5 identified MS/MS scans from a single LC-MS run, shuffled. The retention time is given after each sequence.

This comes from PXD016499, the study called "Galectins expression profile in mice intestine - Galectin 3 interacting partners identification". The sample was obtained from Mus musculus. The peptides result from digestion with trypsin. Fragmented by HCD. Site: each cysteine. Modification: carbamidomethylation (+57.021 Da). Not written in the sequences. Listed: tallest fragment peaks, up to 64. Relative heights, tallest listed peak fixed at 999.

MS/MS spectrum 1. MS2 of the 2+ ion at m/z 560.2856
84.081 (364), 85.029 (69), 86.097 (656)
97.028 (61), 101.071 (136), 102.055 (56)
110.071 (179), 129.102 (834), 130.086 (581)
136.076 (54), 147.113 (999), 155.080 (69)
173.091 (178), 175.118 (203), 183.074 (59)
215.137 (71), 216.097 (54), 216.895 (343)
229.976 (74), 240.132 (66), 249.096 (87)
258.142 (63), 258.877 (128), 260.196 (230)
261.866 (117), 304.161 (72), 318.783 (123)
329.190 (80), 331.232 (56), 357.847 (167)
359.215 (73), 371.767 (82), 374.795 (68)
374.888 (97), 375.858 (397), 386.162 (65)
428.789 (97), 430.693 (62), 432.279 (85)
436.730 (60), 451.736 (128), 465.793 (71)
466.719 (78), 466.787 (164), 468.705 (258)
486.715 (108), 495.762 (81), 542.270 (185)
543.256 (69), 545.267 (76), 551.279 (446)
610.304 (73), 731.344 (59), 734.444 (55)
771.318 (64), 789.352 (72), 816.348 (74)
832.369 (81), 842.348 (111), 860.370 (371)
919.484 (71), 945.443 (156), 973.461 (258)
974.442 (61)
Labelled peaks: 147.113 = y1 | 129.102 = y1-H2O | 86.097 = imm(L/I) | 130.086 = y1-NH3 | 551.279 = precursor-H2O²⁺ | 860.370 = b8 | 84.081 = imm(K-NH3) | 973.461 = b9 | 260.196 = y2 | 173.091 = a2 | 451.736 = y8-NH3²⁺ | 432.279 = y4 | 495.762 = y9²⁺ | 359.215 = y6²⁺ | 919.484 = y8 | 386.162 = b7-H2O²⁺ | 771.318 = b7-H2O | 430.693 = b8²⁺ | 183.074 = b2-H2O | 102.055 = a1 | 331.232 = y3
Candidates:
1. EASDRETAIK (prob. 99%)
Eluted at 18.4 min

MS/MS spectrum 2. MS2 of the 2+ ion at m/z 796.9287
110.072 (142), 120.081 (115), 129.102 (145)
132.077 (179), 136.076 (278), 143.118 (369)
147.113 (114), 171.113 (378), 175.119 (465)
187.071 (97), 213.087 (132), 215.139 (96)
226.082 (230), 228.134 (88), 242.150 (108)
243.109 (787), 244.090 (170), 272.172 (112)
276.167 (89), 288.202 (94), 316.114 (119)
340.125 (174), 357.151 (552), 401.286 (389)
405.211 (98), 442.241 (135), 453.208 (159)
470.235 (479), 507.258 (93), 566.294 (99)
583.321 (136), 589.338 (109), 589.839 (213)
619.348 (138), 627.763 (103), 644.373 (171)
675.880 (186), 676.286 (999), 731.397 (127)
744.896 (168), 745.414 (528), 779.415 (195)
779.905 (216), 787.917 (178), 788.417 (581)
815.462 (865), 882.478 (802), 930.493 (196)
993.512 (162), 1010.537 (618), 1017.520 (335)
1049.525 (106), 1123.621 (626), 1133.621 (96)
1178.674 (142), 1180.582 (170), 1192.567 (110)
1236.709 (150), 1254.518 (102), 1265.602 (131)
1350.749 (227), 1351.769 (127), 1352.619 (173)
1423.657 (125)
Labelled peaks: 882.478 = y7 | 243.109 = b2 | 1123.621 = y9 | 1010.537 = y8 | 788.417 = precursor-NH3²⁺ | 357.151 = b3 | 745.414 = y6 | 470.235 = b4 | 175.119 = y1 | 401.286 = y3 | 226.082 = b2-NH3 | 1350.749 = y11 | 675.880 = y11²⁺ | 787.917 = precursor-H2O²⁺ | 340.125 = b3-NH3 | 644.373 = y5 | 244.090 = int(QD) | 993.512 = y8-NH3 | 453.208 = b4-NH3 | 1236.709 = y10 | 110.072 = imm(H) | 583.321 = b5 | 442.241 = a4 | 731.397 = y12-NH3²⁺ | 1192.567 = b10 | 242.150 = int(LQ) | 566.294 = b5-NH3 | 288.202 = y2 | 228.134 = int(NL)
Candidates:
1. NQNLLQHTQDLLR (prob. 99%)
Eluted at 55.4 min

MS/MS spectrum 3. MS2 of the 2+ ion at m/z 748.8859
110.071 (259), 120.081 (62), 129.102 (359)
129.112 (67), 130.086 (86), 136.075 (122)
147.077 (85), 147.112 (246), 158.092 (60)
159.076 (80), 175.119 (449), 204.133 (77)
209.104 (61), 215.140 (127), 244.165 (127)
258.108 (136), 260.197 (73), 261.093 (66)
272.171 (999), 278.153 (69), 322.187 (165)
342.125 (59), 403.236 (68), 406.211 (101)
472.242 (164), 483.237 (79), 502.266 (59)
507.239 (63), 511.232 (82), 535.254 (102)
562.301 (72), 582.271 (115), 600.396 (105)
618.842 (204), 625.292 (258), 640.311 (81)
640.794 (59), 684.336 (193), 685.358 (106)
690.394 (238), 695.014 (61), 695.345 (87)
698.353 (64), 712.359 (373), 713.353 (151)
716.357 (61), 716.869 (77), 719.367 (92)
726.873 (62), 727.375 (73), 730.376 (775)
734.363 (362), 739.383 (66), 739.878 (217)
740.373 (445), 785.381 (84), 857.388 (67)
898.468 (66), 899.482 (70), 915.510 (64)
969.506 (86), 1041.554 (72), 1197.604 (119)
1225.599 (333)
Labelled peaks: 272.171 = y2 | 175.119 = y1 | 740.373 = precursor-NH3²⁺ | 1225.599 = b11 | 110.071 = imm(H) | 739.878 = precursor-H2O²⁺ | 618.842 = y11²⁺ | 322.187 = int(LHA) | 1197.604 = a11 | 582.271 = b5 | 969.506 = y9-NH3 | 785.381 = y7-NH3 | 511.232 = b4 | 483.237 = a4 | 562.301 = y10²⁺ | 129.112 = imm(R) | 898.468 = y8-NH3 | 698.353 = y6-NH3 | 158.092 = y1-NH3
Candidates:
1. MELHALSTGREPR (prob. 99%)
Eluted at 31.3 min

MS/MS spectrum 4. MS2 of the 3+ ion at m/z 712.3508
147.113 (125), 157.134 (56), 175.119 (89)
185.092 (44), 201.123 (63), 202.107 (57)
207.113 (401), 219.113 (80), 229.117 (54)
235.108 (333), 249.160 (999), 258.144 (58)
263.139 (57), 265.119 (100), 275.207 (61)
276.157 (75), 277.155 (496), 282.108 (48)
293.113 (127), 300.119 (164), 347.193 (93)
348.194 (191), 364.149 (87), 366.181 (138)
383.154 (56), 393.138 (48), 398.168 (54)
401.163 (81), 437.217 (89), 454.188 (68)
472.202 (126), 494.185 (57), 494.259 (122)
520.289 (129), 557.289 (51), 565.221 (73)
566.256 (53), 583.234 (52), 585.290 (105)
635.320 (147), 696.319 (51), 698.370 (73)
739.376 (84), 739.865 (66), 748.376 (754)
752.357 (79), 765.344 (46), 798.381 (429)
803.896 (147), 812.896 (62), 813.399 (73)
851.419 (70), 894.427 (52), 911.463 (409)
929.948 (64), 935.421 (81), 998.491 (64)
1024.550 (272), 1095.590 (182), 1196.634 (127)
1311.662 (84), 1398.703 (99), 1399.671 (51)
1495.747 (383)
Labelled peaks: 249.160 = a2 | 748.376 = y13²⁺ | 277.155 = b2 | 798.381 = y6 | 911.463 = y7 | 207.113 = int(YA-CO) | 1495.747 = y13 | 235.108 = int(YA) | 1024.550 = y8 | 348.194 = b3 | 1095.590 = y9 | 300.119 = int(PSD) | 635.320 = y5 | 803.896 = y14-H2O²⁺ | 520.289 = y4 | 293.113 = int(YE) | 1196.634 = y10 | 472.202 = int(PSDTA) | 147.113 = y1 | 585.290 = int(PSDTAL) | 265.119 = int(YE-CO) | 1398.703 = y12 | 364.149 = int(AYE) | 739.376 = y13-H2O²⁺ | 1311.662 = y11 | 401.163 = int(PSDT) | 813.399 = y14²⁺+i | 739.865 = y13-NH3²⁺ | 929.948 = y16²⁺ | 812.896 = y14²⁺ | 275.207 = y2 | 398.168 = int(YAY) | 894.427 = y15²⁺ | 282.108 = int(PSD-H2O) | 393.138 = int(YDN) | 185.092 = int(PS)
Candidates:
1. LYAYEPSDTALLYDNMKK (prob. 99%)
Eluted at 65.1 min

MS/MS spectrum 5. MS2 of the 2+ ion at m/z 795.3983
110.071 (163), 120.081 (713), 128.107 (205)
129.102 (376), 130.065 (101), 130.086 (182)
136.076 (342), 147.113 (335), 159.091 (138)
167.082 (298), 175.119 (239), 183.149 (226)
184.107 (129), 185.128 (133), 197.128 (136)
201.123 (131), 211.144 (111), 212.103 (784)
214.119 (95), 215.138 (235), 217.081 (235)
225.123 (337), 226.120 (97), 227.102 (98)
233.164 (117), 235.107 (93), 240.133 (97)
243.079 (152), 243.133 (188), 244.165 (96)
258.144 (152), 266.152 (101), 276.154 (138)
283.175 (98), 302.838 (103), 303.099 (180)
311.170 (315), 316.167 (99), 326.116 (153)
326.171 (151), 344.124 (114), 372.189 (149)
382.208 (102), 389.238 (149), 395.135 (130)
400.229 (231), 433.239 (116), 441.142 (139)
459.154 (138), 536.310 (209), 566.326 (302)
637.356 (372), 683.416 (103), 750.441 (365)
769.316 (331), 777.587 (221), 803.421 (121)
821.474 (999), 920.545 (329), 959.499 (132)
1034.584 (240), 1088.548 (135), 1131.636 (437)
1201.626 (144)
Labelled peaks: 821.474 = y7 | 212.103 = int(PN) | 120.081 = imm(F) | 1131.636 = y10 | 129.102 = y1-H2O | 637.356 = y5 | 750.441 = y6 | 225.123 = int(LE-H2O) | 147.113 = y1 | 769.316 = b7 | 920.545 = y8 | 311.170 = int(PNV) | 566.326 = y10²⁺ | 1034.584 = y9 | 217.081 = int(TD) | 215.138 = int(LT) | 536.310 = y4 | 243.133 = int(LE) | 130.086 = y1-NH3 | 326.116 = b3-H2O | 258.144 = y2-H2O | 243.079 = b2 | 389.238 = y3 | 441.142 = b4-H2O | 276.154 = y2 | 459.154 = b4 | 197.128 = int(LT-H2O) | 185.128 = int(AL) | 184.107 = int(PN-CO) | 344.124 = b3 | 382.208 = int(PNVA) | 214.119 = int(NV)
Candidates:
1. (pyro)-QMTDPNVALTFLEK (prob. 99%)
Eluted at 102.6 min